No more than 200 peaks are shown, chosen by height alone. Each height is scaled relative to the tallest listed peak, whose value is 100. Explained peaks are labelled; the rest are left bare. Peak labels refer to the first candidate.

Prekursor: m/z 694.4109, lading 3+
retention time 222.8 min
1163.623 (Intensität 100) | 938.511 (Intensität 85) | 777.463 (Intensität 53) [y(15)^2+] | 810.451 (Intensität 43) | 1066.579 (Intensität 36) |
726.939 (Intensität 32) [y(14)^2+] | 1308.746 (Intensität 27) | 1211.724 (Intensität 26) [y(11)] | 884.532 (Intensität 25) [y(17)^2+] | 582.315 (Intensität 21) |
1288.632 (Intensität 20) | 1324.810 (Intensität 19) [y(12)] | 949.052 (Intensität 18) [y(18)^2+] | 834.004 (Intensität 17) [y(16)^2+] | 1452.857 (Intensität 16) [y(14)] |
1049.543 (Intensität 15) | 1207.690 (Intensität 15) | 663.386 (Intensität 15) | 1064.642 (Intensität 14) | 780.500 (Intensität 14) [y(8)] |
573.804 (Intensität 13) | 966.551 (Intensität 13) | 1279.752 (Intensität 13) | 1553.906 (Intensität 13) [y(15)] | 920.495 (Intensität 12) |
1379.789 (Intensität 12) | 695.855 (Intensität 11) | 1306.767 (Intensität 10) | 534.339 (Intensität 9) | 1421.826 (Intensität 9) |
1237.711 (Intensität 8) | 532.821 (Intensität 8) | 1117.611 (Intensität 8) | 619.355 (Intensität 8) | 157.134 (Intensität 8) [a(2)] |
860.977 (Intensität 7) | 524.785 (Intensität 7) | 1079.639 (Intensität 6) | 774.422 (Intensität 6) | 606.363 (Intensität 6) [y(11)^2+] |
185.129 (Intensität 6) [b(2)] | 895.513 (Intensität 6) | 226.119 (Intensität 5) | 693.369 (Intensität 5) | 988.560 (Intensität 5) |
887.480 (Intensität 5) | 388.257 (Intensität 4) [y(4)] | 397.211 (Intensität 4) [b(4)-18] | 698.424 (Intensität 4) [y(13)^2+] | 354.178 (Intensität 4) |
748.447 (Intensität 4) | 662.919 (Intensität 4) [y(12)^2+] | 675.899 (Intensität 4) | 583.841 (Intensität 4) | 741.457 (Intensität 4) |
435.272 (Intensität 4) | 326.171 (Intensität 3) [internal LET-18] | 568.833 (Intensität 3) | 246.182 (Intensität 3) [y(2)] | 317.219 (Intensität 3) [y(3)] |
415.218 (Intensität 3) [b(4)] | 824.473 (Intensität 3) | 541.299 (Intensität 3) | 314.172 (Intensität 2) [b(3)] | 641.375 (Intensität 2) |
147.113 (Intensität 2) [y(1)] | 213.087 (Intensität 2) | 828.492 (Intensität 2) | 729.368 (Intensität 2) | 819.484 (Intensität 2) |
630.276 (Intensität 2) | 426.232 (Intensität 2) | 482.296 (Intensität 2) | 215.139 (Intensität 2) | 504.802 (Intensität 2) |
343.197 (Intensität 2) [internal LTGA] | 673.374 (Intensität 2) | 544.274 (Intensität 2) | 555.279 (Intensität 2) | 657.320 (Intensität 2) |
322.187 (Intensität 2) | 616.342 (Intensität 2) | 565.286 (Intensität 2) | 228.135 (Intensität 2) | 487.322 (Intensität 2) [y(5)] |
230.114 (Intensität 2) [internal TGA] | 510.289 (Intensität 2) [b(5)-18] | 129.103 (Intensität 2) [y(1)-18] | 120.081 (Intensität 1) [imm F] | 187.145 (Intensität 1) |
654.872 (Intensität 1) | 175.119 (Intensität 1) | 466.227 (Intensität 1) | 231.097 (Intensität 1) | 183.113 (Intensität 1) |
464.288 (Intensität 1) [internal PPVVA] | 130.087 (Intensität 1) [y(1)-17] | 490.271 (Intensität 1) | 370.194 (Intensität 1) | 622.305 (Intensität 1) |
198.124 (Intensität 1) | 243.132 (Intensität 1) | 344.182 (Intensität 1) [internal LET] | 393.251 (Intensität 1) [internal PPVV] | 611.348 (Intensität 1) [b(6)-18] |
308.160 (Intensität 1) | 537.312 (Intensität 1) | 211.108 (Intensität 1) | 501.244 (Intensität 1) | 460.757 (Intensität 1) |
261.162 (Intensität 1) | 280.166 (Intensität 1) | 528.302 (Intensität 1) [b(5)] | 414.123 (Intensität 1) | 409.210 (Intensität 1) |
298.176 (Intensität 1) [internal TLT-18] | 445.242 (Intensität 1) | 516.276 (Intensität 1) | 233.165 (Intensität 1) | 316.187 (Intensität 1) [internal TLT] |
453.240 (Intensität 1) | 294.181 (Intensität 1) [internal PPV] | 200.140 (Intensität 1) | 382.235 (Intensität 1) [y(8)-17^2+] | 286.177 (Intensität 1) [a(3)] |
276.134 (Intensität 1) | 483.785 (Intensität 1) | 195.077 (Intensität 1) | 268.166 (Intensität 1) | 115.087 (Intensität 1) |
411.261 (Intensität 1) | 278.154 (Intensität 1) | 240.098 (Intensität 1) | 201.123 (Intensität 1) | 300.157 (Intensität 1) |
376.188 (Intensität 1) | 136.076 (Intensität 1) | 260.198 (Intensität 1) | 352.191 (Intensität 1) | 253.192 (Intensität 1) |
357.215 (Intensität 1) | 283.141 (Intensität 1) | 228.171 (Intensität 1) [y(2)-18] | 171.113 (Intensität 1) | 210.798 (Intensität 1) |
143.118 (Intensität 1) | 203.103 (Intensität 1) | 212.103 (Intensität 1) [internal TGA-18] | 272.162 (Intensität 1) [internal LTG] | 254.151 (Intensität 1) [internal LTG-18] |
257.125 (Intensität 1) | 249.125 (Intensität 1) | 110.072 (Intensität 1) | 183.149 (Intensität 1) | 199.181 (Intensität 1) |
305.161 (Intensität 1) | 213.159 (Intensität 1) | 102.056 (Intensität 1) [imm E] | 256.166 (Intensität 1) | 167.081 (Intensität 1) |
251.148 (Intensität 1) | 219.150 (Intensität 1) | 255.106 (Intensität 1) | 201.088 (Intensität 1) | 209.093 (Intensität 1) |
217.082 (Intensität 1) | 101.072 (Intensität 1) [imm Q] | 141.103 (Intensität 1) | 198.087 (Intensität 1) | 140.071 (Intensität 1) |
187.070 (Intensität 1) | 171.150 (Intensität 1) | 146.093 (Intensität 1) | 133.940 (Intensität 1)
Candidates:
- ALETLTGALFQRPPVVAAVK, 99%
Modified residues: none
Calculated monoisotopic mass: 2080.2045 Da
Precursor error: +3.1 ppm
Cleavages seen: 14 of 19
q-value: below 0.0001
Protein: Centromere/microtubule binding protein,putative (BN1205_031650, B9PZG9)
Residues: 164-183
Protein's organism: Toxoplasma gondii
Measured neutral mass: 2080.211 Da

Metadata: Species in the dataset: Homo sapiens and Toxoplasma gondii RH. Conditions of this sample: strain: RH AP2XII-1 mAID / AP2XI-2 mAID; material: infected human foreskin fibroblast cells; genotype: AP2XII-1 and AP2XI-2 conditional double knockdown (auxin-inducible degron); treatment: indole-3-acetic acid (AP2 depletion); time: 48 h; medium: DMEM with 10% fetal bovine serum. The proteins were cleaved with trypsin. Acquired on Q Exactive HF.